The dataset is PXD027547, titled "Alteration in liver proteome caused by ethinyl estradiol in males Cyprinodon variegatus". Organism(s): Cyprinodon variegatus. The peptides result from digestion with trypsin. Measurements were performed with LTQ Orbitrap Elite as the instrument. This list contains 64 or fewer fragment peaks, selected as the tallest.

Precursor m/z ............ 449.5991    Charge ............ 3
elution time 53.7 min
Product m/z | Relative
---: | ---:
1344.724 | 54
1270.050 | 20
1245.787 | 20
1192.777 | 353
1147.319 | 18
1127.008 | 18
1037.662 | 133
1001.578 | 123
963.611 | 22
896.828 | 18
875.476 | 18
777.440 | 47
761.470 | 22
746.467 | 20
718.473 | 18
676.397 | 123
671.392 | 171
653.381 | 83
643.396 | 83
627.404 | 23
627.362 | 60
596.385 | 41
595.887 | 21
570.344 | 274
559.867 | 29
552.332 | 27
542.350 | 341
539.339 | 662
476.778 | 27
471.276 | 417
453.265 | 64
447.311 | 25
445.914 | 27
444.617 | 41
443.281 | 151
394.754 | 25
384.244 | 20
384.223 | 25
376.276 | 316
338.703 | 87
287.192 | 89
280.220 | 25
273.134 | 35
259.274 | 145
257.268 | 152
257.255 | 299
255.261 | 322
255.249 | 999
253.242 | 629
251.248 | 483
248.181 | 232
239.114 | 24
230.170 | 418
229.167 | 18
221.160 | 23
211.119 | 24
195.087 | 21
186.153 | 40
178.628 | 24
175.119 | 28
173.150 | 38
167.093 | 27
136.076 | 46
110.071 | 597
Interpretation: (+229.16)-GPSVTHYK(+229.16)
Conf.: 0.99
Calculated mass: 1345.7760 Da; Precursor mass error: -0.4 ppm; Bond coverage: 7 of 7; Observed mass: 1345.775 Da
Fragment assignments: 376.276 is y1; 539.339 is y2; 676.397 is y3; 338.703 is y3++; 777.440 is y4; 287.192 is b1; 384.244 is b2; 471.276 is b3; 570.344 is b4; 671.392 is b5; 453.265 is b3-H2O; 552.332 is b4-H2O; 653.381 is b5-H2O; 443.281 is a3; 542.350 is a4; 643.396 is a5; 110.071 is immonium H; 136.076 is immonium Y; 230.170 is intact tag